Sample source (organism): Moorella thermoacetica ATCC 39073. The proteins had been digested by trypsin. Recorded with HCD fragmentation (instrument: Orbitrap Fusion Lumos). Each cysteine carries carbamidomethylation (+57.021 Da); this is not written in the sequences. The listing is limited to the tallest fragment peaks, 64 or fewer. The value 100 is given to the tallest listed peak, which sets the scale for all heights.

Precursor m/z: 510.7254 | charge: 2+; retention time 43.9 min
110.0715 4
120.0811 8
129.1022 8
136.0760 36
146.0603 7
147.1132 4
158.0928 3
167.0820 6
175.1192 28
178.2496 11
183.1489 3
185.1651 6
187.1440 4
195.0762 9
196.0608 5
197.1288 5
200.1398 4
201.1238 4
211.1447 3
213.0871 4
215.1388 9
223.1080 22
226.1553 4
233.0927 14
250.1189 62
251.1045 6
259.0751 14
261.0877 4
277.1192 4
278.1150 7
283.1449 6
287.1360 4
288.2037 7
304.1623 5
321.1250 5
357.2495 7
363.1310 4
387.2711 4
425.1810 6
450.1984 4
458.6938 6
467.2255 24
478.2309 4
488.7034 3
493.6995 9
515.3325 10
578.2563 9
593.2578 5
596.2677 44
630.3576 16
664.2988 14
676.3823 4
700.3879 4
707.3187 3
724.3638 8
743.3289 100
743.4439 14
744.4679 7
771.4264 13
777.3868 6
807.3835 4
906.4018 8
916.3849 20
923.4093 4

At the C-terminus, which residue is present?
Arginine, symbol R.

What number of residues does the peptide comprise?
Residue count: 7.

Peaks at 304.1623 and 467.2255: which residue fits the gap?
The distance between the peaks is 163.0632, which fits the residue mass of tyrosine (Y), 163.0633.

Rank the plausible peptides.
NYFEYER
Assignment confidence: confident

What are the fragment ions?
120.0811 -> Imm-F | 136.0760 -> Imm-Y | 158.0928 -> y1-NH3 | 175.1192 -> y1 | 250.1189 -> a2 | 261.0877 -> b2-NH3 | 277.1192 -> internal-FE | 278.1150 -> b2 | 287.1360 -> y2-NH3 | 304.1623 -> y2 | 425.1810 -> b3 | 450.1984 -> y3-NH3 | 467.2255 -> y3 | 578.2563 -> y4-H2O | 596.2677 -> y4 | 906.4018 -> y6

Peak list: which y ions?
y1, y2, y3, y4 and y6.